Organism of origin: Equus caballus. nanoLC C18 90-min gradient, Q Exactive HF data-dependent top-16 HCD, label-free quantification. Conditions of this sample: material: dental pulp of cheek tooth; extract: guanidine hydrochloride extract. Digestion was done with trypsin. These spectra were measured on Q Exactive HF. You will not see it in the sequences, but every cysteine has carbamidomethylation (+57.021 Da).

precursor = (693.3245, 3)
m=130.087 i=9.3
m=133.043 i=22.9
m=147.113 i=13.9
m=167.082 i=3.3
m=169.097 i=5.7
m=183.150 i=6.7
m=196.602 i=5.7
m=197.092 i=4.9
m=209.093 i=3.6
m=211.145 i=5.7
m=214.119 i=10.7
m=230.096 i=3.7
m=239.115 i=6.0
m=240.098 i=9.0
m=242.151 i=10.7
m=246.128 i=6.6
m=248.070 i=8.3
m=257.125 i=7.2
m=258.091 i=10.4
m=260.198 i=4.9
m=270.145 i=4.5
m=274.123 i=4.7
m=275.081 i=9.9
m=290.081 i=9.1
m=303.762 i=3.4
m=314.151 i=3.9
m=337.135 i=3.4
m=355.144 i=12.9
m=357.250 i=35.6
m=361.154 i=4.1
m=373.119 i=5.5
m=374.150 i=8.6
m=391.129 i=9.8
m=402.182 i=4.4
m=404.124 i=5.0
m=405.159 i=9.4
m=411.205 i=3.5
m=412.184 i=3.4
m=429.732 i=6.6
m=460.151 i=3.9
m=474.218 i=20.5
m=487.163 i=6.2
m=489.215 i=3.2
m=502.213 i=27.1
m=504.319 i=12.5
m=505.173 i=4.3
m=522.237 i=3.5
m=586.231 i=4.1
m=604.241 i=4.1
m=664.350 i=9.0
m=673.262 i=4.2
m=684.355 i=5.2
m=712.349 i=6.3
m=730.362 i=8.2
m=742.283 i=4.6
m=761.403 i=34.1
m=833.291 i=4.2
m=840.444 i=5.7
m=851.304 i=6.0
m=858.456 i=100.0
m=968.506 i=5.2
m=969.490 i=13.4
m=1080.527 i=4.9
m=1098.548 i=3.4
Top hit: VNCETSCLQQPPCFPLK
Reliability: almost certain, 99%
Not ruled out: none
Mods: only the fixed ones
Elemental formula: C88H140N24O28S3
Calculated mass: 2076.9431 Da
Explained intensity: 79%
Cleavages seen: 11 of 16
Precursor neutral mass: 2076.952 Da
Specificity: one end was not made by the enzyme
Fragment matches: y1-NH3 (130.087), immonium C(cam) (133.043), y1 (147.113), int(PL-CO) (183.150), b2-NH3 (197.092), int(PL) (211.145), b2 (214.119), int(PC-CO) (230.096), int(LQ) (242.151), int(CL-CO) (246.128), int(SC) (248.070), int(QQ) (257.125), int(PC) (258.091), y2 (260.198), int(CL) (274.123), int(NC) (275.081), int(CE) (290.081), int(PPC) (355.144), y3 (357.250), int(SCL) (361.154), int(CET-H2O) (373.119), b3 (374.150), int(CET) (391.129), int(CLQ) (402.182), int(NCE) (404.124), int(PCF) (405.159), y7²⁺ (429.732), int(SCLQ) (489.215), int(PPCF) (502.213), y4 (504.319), int(NCET) (505.173), b5-H2O (586.231), b5 (604.241), y5 (664.350), b6-H2O (673.262), int(PPCFPL) (712.349), y6 (761.403), b7-H2O (833.291), b7 (851.304), y7 (858.456), y8-NH3 (969.490)